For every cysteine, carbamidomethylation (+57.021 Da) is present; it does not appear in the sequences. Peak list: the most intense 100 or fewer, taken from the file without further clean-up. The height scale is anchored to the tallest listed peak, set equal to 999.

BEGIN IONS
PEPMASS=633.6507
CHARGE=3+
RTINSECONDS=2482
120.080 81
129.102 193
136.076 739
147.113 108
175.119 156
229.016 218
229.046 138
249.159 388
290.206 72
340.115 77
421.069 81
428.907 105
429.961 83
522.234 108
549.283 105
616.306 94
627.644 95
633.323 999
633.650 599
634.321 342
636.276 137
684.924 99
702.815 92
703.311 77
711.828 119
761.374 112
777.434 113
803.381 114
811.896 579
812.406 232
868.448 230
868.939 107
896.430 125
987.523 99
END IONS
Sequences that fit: {"YLTDRKPEFINCQSK": "99%"}
Elemental formula: C83H131N23O26S; Calculated monoisotopic mass: 1897.9356 Da; Mass error: -2.8 ppm; Explained intensity: 53%; Backbone bonds with an ion: 8 of 14; Organism: Homo sapiens; Stretches of unproven order: D4-K6, P7-E8, F9-I10, C12-S14
Fragment matches:
mz,ion
120.080,F immonium
129.102,y1-H2O
136.076,Y immonium
147.113,y1
249.159,a2
522.234,y4
627.644,precursor-H2O+++
633.650,precursor+++
636.276,y5
761.374,y12++
777.434,b6
803.381,y13-NH3++
811.896,y13++
868.448,y14++
896.430,y7

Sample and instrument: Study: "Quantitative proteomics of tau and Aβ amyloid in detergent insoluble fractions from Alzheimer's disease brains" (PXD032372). The material is from Homo sapiens. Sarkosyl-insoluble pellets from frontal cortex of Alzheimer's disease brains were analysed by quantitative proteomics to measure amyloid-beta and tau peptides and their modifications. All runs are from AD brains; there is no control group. Conditions of this sample: material: frontal cortex; clinical group: Alzheimer's disease. Digestion enzyme: trypsin. How were the spectra acquired? On Orbitrap Eclipse, using HCD.